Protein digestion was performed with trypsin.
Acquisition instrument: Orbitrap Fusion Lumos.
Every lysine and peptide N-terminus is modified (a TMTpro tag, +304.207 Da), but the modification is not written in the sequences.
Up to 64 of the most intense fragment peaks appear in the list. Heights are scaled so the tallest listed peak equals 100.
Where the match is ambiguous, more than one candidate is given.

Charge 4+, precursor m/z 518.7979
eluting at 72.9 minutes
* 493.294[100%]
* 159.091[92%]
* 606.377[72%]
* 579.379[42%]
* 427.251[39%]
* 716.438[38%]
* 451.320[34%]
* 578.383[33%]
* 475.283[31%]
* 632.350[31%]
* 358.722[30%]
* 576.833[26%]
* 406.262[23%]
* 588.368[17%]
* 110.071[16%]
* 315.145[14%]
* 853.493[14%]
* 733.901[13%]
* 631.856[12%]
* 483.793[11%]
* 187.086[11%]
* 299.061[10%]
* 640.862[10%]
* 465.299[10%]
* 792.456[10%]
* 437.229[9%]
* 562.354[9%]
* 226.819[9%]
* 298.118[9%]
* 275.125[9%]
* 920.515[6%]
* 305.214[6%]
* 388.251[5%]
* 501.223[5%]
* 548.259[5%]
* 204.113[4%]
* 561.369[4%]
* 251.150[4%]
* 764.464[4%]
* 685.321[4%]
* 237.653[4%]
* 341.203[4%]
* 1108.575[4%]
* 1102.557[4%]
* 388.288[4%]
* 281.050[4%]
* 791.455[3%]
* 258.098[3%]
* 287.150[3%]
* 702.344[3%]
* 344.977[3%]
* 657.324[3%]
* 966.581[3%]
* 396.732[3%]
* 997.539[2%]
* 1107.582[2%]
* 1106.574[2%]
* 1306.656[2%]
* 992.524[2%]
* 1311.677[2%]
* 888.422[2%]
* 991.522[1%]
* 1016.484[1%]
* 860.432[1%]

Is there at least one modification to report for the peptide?
Nope.

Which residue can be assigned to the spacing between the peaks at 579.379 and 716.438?
The two peaks differ by 137.059; this matches histidine (H), residue mass 137.059.

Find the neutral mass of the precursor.
The expression (m/z − 1.00728) × 4 evaluates to 2071.162 Da.

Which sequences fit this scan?
TSIWQWIHHQK
ID confidence: near certain

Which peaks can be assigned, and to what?
451.320: y1, 579.379: y2, 716.438: y3, 358.722: y3^2, 853.493: y4, 427.251: y4^2, 966.581: y5, 483.793: y5^2, 576.833: y6^2, 640.862: y7^2, 733.901: y8^2, 406.262: b1, 493.294: b2, 606.377: b3, 792.456: b4, 920.515: b5, 561.369: y2-H2O, 562.354: y2-NH3, 632.350: y7-NH3^2, 475.283: b2-H2O, 588.368: b3-H2O, 465.299: a2, 578.383: a3, 764.464: a4, 251.150: int IH, 275.125: int HH, 287.150: int WQ-CO, 315.145: int WQ, 437.229: int WIH, 501.223: int WQW, 110.071: imm H, 159.091: imm W, 305.214: intact tag

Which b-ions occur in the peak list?
b1, b2, b3, b4 and b5.

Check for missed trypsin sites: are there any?
Zero missed sites.